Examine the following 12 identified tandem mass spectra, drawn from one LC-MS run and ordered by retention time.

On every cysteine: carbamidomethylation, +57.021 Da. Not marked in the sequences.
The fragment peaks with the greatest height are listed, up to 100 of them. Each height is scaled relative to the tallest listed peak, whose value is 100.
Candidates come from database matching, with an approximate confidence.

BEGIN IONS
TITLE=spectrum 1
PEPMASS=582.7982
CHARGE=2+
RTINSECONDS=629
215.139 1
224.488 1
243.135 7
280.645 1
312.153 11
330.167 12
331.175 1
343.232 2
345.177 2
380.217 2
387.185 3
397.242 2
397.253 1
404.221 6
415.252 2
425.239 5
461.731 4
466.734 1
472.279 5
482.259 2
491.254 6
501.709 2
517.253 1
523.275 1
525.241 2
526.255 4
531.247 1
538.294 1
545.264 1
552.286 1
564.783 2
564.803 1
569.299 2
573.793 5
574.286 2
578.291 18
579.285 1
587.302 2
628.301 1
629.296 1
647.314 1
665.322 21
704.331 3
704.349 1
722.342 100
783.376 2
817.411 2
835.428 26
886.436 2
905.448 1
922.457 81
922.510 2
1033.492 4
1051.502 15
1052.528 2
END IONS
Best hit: IESLGSSSGATR (99%)
Modifications: none
Share of listed intensity explained: 89%
Bonds covered: 8 of 11
Source protein: Peptidyl-prolyl cis-trans isomerase (DAPK24_008020, A0AAV5QZL1)
Organism: Pichia kluyveri
Observed mass: 1163.582 Da
Assigned peaks:
215.139  a2
243.135  b2
280.645  y6-H2O^2
312.153  b3-H2O
330.167  b3
345.177  internal SLGS
387.185  internal ESLG
404.221  y4
425.239  b4-H2O
461.731  y10^2
482.259  b5-H2O
491.254  y5
517.253  y11-H2O^2
526.255  y11^2
569.299  b6-H2O
573.793  parent-H2O^2
574.286  parent-NH3^2
578.291  y6
587.302  b6
647.314  y7-H2O
665.322  y7
704.331  y8-H2O
722.342  y8
817.411  y9-H2O
835.428  y9
922.457  y10
1033.492  y11-H2O
1051.502  y11

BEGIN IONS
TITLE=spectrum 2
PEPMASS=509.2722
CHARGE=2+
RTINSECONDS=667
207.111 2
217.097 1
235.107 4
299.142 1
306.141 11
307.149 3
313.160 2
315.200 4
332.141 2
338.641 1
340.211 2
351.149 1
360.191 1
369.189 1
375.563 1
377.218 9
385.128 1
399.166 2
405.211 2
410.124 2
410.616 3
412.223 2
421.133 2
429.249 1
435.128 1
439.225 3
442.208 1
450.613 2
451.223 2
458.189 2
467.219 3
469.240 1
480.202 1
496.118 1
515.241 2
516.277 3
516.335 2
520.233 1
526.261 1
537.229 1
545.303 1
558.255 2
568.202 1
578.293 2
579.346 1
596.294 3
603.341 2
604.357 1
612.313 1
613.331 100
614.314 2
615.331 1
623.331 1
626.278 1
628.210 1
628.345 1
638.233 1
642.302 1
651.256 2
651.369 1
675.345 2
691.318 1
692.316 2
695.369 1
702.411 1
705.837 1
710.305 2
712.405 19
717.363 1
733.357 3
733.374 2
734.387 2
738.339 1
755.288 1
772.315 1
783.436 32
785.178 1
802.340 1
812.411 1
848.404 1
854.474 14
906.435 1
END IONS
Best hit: YAAVPSNPAK (99%)
Modifications: none
Share of listed intensity explained: 67%
Bonds covered: 7 of 9
Observed mass: 1016.530 Da
Assigned peaks:
207.111  a2
217.097  b2-H2O
235.107  b2
306.141  b3
315.200  y3
377.218  a4
405.211  b4
412.223  y4-NH3
429.249  y4
516.277  y5
596.294  y6-NH3
613.331  y6
695.369  y7-NH3
712.405  y7
783.436  y8
854.474  y9

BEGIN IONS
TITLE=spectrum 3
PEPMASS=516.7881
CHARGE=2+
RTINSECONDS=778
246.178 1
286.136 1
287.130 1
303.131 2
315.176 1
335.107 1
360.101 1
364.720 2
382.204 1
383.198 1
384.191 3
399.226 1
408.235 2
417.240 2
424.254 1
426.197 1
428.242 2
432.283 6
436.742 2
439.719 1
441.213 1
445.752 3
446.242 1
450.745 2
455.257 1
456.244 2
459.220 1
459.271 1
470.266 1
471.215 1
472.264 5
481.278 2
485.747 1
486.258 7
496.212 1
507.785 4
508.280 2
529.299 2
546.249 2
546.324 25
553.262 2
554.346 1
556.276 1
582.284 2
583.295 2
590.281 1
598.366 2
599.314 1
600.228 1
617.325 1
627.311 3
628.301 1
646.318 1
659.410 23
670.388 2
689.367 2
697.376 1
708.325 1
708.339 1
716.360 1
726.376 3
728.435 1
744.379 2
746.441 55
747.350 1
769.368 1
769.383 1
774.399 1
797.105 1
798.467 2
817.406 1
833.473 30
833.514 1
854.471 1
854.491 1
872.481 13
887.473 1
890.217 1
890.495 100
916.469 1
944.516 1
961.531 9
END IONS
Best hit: AAGSSLNSVVK (99%)
Modifications: none
Share of listed intensity explained: 76%
Bonds covered: 8 of 10
Source protein: RidA family protein (DAPK24_051310, A0AAV5RBH5)
Organism: Pichia kluyveri
Observed mass: 1031.562 Da
Assigned peaks:
246.178  y2
303.131  internal AGSS
364.720  y7-H2O^2
408.235  y8-H2O^2
417.240  y8^2
432.283  y4
436.742  y9-H2O^2
445.752  y9^2
472.264  y10-H2O^2
507.785  parent-H2O^2
508.280  parent-NH3^2
529.299  y5-NH3
546.324  y5
659.410  y6
728.435  y7-H2O
746.441  y7
769.383  b9-H2O
833.473  y8
872.481  y9-H2O
890.495  y9
944.516  y10-NH3
961.531  y10

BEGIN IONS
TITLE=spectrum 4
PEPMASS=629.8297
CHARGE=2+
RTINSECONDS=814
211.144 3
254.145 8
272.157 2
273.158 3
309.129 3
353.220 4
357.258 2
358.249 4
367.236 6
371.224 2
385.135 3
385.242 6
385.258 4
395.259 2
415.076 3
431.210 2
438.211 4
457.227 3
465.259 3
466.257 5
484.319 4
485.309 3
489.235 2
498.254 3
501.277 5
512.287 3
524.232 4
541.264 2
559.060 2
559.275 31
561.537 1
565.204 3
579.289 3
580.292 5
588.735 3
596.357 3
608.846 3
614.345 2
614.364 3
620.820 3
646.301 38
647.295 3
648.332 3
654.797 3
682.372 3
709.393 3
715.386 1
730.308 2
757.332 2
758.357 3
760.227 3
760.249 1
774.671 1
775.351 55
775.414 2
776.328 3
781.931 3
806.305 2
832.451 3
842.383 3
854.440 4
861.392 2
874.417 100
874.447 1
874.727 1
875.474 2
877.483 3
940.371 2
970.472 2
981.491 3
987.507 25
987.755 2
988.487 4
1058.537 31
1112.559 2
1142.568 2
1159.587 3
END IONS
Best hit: VTAIVESPEGEK (99%)
Modifications: none
Share of listed intensity explained: 68%
Bonds covered: 8 of 11
Source protein: Plasma membrane ATPase (DAPK24_043450, A0AAV5R9B9)
Organism: Pichia kluyveri
Observed mass: 1257.645 Da
Assigned peaks:
254.145  b3-H2O
272.157  b3
367.236  b4-H2O
385.242  b4
484.319  b5
541.264  y5-H2O
559.275  y5
580.292  y11^2
620.820  parent-H2O^2
646.301  y6
682.372  b7-H2O
757.332  y7-H2O
775.351  y7
874.417  y8
970.472  y9-NH3
987.507  y9
1058.537  y10
1112.559  b11
1142.568  y11-NH3
1159.587  y11

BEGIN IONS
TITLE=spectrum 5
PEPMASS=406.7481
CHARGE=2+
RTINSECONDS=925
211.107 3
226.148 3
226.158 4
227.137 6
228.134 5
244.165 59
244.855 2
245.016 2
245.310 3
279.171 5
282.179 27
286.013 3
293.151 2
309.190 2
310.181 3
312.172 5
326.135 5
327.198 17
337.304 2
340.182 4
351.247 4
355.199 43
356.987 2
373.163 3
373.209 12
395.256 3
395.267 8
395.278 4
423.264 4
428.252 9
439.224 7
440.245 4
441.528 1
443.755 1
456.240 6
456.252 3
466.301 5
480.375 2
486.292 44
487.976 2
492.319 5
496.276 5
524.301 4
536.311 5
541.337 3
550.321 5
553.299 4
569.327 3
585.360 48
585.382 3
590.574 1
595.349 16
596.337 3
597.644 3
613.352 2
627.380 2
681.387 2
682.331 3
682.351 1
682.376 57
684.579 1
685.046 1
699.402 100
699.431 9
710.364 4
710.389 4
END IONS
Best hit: LNVLEPK (99%)
Modifications: none
Share of listed intensity explained: 66%
Bonds covered: 5 of 6
Source protein: Pry3 protein (DAPK24_044070, A0AAV5RB14)
Organism: Pichia kluyveri
Observed mass: 811.482 Da
Assigned peaks:
211.107  b2-NH3
227.137  y2-NH3
228.134  b2
244.165  y2
309.190  b3-H2O
327.198  b3
355.199  y3-H2O
373.209  y3
423.264  b4-NH3
486.292  y4
541.337  a5
569.327  b5
585.360  y5
681.387  y6-H2O
682.376  y6-NH3
699.402  y6

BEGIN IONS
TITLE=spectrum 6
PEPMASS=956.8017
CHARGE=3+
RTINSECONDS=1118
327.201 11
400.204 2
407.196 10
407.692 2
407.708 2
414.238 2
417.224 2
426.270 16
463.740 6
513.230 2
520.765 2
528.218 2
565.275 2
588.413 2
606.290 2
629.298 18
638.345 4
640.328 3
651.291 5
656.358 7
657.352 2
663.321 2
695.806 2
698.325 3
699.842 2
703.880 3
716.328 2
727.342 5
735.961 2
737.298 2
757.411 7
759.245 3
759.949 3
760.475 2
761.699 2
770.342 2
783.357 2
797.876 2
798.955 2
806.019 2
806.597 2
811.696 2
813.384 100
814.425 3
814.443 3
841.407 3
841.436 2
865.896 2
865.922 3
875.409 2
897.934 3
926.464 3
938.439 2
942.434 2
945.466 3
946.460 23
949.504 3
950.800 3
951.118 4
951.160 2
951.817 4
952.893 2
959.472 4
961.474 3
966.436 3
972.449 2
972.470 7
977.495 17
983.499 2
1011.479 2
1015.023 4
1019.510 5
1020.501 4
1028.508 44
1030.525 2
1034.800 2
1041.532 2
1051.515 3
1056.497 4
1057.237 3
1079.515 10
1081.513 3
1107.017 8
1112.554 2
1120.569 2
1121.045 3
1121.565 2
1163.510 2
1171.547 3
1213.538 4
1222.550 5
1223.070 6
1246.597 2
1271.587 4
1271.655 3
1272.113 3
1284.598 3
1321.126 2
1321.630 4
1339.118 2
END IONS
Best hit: NIVVTETGYPNGGIQNGNNIPSPDNQR (99%)
Modifications: none
Share of listed intensity explained: 57%
Bonds covered: 18 of 26
Source protein: Glucan endo-1,3-beta-D-glucosidase (DAPK24_024300, A0AAV5R3K2)
Organism: Pichia kluyveri
Observed mass: 2867.383 Da
Assigned peaks:
327.201  b3
407.196  y7^2
417.224  y3
426.270  b4
463.740  y8^2
520.765  y9^2
606.290  y11^2
629.298  y5
638.345  b6-H2O
656.358  b6
663.321  y12^2
698.325  y6-H2O
716.328  y6
727.342  y13^2
757.411  b7
813.384  y7
814.425  b8
897.934  y17^2
926.464  y8
946.460  y18^2
949.504  a9
950.800  parent-H2O^3
951.118  parent-NH3^3
959.472  b9-H2O
977.495  b9
1056.497  y20^2
1107.017  y21^2
1171.547  y22^2
1213.538  y23-NH3^2
1271.587  y24^2
1284.598  b13-H2O
1321.126  y25^2
1321.630  y25^2 iso1

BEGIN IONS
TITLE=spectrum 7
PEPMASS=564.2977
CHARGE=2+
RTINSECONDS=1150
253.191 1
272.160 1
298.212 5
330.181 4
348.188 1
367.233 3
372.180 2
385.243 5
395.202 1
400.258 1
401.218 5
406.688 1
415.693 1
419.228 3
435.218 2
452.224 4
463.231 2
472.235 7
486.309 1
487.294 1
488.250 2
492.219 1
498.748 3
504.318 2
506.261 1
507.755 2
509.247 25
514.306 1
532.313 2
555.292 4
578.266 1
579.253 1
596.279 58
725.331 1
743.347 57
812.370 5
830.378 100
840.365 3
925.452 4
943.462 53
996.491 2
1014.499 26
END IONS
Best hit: IALSFSGGGYR (99%)
Modifications: none
Share of listed intensity explained: 96%
Bonds covered: 8 of 10
Source protein: Lysophospholipase (DAPK24_012490, A0AAV5R1Z9)
Organism: Pichia kluyveri
Observed mass: 1126.581 Da
Assigned peaks:
272.160  internal ALS
298.212  b3
330.181  internal LSF-H2O
348.188  internal LSF
367.233  b4-H2O
372.180  y7^2
385.243  b4
395.202  y3
406.688  y8-H2O^2
415.693  y8^2
419.228  internal ALSF
452.224  y4
463.231  y9-H2O^2
472.235  y9^2
492.219  y5-NH3
498.748  y10-H2O^2
504.318  a5
507.755  y10^2
509.247  y5
514.306  b5-H2O
532.313  b5
555.292  parent-H2O^2
578.266  y6-H2O
579.253  y6-NH3
596.279  y6
725.331  y7-H2O
743.347  y7
812.370  y8-H2O
830.378  y8
925.452  y9-H2O
943.462  y9
996.491  y10-H2O
1014.499  y10

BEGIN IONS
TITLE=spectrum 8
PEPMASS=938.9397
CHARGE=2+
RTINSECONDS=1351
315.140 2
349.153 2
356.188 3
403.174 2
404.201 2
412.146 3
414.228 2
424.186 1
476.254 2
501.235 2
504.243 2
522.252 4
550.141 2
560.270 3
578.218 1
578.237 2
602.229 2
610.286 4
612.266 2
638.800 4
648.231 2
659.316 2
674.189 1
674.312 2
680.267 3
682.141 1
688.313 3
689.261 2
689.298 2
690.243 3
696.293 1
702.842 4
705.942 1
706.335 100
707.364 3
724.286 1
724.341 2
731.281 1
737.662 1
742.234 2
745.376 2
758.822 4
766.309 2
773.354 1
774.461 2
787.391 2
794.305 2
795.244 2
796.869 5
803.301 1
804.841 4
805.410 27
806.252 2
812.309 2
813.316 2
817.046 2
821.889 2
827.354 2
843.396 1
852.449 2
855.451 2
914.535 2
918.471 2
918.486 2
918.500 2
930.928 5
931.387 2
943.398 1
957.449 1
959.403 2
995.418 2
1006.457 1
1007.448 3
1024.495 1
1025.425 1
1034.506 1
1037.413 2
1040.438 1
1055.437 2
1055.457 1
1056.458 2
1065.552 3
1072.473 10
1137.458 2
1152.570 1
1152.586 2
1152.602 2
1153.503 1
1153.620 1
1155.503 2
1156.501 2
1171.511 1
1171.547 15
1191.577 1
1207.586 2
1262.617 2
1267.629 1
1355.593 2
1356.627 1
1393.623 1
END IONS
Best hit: FSFNDNSFIVPSSSSNK (90%)
Modifications: none
Share of listed intensity explained: 52%
Bonds covered: 7 of 16
Source protein: Axl2 protein (DAPK24_055740, A0AAV5RBM0)
Organism: Pichia kluyveri
Observed mass: 1875.865 Da
Assigned peaks:
349.153  internal SFN
504.243  y5-H2O
522.252  y5
689.298  y7-NH3
706.335  y7
787.391  y8-H2O
794.305  b7-H2O
805.410  y8
812.309  b7
821.889  y15^2
918.486  y9
959.403  b8
1055.457  b9-NH3
1065.552  y10
1072.473  b9
1152.586  y11
1171.547  b10

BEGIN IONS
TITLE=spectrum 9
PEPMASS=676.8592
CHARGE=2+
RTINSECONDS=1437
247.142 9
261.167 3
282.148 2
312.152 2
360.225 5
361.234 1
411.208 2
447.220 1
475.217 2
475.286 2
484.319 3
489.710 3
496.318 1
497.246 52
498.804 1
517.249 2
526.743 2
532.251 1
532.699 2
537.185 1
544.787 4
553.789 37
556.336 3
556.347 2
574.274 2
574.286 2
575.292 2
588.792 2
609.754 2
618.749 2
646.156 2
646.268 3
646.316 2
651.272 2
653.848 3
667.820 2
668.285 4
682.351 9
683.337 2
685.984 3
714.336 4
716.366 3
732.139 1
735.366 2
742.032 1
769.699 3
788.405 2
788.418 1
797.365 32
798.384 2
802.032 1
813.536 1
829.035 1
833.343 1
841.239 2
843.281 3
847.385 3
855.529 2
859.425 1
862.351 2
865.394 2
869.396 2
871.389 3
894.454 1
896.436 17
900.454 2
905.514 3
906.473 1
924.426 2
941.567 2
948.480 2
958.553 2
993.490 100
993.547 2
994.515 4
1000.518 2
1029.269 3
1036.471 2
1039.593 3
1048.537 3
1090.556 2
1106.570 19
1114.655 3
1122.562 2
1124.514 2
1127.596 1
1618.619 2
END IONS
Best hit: VFLPVDYVTGDK (90%)
Modifications: none
Share of listed intensity explained: 63%
Bonds covered: 4 of 11
Source protein: Phosphoglycerate kinase (DAPK24_000750, A0AAV5QWU6)
Organism: Pichia kluyveri
Observed mass: 1351.704 Da
Assigned peaks:
247.142  b2
312.152  internal PVD
360.225  b3
475.217  internal PVDY
497.246  y9^2
544.787  y10-H2O^2
553.789  y10^2
556.347  b5
574.286  internal PVDYV
797.365  y7
896.436  y8
993.490  y9
1106.570  y10

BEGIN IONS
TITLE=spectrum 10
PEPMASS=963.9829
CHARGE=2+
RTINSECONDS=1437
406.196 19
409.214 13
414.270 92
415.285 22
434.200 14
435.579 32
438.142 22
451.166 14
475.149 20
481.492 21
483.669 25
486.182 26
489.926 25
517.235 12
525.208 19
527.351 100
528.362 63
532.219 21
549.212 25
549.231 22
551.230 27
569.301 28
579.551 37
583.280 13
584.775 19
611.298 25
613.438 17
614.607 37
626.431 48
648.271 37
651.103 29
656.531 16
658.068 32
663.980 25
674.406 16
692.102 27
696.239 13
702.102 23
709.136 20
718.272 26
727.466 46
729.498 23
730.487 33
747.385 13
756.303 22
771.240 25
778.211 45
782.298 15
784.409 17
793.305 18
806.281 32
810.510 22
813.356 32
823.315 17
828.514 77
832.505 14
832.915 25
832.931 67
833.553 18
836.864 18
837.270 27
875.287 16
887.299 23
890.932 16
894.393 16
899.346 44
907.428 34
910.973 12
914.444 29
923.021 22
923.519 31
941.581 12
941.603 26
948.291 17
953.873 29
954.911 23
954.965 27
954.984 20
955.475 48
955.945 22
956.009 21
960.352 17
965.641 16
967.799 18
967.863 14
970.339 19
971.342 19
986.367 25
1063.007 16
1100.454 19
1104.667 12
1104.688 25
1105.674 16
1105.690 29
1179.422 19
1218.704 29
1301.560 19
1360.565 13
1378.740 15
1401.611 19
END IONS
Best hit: VYGNDCNYLTTVLPVAK (99%)
Modifications: only the fixed ones
Share of listed intensity explained: 31%
Bonds covered: 12 of 16
Source protein: Glucan endo-1,3-beta-D-glucosidase (DAPK24_024300, A0AAV5R3K2)
Organism: Pichia kluyveri
Observed mass: 1925.951 Da
Assigned peaks:
414.270  y4
434.200  b4
438.142  internal CNY
527.351  y5
549.231  b5
551.230  internal CNYL
626.431  y6
727.466  y7
747.385  y13^2
806.281  b7-NH3
810.510  y8-H2O
823.315  b7
828.514  y8
832.915  y15^2
914.444  y16^2
941.603  y9
954.984  parent-H2O^2
955.475  parent-NH3^2
986.367  b8
1104.667  y10
1105.674  y10 iso1
1218.704  y11
1301.560  b11
1378.740  y12

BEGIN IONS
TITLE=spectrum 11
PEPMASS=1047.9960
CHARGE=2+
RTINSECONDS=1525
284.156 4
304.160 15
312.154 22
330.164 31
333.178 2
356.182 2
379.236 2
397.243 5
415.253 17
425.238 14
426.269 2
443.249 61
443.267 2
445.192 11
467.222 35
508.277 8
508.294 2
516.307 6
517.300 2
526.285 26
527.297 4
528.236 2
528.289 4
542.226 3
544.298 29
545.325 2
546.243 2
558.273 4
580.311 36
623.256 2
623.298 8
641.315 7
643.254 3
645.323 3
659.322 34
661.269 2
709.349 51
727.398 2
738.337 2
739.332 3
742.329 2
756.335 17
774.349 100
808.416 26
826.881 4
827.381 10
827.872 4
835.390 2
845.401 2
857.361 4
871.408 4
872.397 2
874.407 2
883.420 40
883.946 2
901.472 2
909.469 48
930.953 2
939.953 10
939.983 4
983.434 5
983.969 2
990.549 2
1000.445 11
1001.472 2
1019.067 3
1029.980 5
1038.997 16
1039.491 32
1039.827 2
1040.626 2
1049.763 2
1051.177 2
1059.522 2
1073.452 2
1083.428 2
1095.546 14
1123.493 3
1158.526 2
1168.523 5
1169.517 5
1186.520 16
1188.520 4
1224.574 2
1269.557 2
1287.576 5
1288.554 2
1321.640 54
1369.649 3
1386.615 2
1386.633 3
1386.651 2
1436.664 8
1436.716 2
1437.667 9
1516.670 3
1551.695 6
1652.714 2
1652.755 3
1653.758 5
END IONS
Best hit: ESIITDDPEWTVELYER (99%)
Modifications: none
Share of listed intensity explained: 83%
Bonds covered: 14 of 16
Source protein: 1,3-beta-glucanosyltransferase (DAPK24_008890, A0AAV5R0Y8)
Organism: Pichia kluyveri
Observed mass: 2093.977 Da
Assigned peaks:
304.160  y2
312.154  b3-H2O
330.164  b3
415.253  a4
425.238  b4-H2O
443.249  b4
445.192  internal ITDD
467.222  y3
526.285  b5-H2O
544.298  b5
580.311  y4
641.315  b6-H2O
659.322  b6
709.349  y5
756.335  b7-H2O
774.349  b7
808.416  y6
826.881  y13^2
871.408  b8
874.407  y14-H2O^2
883.420  y14^2
909.469  y7
930.953  y15-H2O^2
939.953  y15^2
1000.445  b9
1038.997  parent-H2O^2
1039.491  parent-NH3^2
1095.546  y8
1158.526  a10
1168.523  b10-H2O
1169.517  b10-H2O iso1
1186.520  b10
1224.574  y9
1269.557  b11-H2O
1287.576  b11
1321.640  y10
1386.651  b12
1436.664  y11
1437.667  y11 iso1
1551.695  y12
1652.755  y13
1653.758  y13 iso1

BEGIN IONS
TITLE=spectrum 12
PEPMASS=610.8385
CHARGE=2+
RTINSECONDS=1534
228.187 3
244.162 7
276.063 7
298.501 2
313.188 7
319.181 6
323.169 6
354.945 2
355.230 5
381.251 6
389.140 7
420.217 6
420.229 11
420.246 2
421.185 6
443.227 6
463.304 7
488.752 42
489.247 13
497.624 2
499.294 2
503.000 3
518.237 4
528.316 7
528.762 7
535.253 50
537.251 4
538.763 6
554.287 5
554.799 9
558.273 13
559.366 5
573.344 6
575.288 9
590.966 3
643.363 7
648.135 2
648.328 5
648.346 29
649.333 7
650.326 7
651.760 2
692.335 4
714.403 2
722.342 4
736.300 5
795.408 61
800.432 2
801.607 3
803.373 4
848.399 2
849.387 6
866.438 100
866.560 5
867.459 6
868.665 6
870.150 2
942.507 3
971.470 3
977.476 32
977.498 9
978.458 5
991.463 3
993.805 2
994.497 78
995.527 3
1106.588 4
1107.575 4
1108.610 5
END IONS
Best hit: LLQAFLDCLK (99%)
Modifications: only the fixed ones
Share of listed intensity explained: 64%
Bonds covered: 7 of 9
Source protein: Uncharacterized protein (DAPK24_030610, A0AAV5R4P1)
Organism: Pichia kluyveri
Observed mass: 1219.662 Da
Assigned peaks:
276.063  internal DC
313.188  internal LQA
355.230  b3
420.229  y3
488.752  y8-H2O^2
489.247  y8-NH3^2
518.237  y4-NH3
535.253  y4
554.287  y9^2
573.344  b5
648.346  y5
795.408  y6
866.438  y7
977.476  y8-NH3
994.497  y8
1107.575  y9

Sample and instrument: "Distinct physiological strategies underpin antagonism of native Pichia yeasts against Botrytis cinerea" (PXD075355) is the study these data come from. Species listed for the study: Pichia kudriavzevii and Pichia kluyveri. The study examines the physiological strategies by which native Pichia yeasts antagonise the grey mould fungus Botrytis cinerea. Proteomes of Pichia kluyveri and Pichia kudriavzevii grown in mono-culture were profiled by label-free proteomics; only one run per species is deposited here. Tryptic peptides (200 ng) separated on nanoElute C18 column with 20-min gradient; timsTOF Pro 2, DDA-PASEF, m/z 100–1700, label-free; identification with PEAKS. Recorded for this sample: material: cells from culture; treatment: mono-culture. Digestion was done with trypsin. Spectra from timsTOF Pro.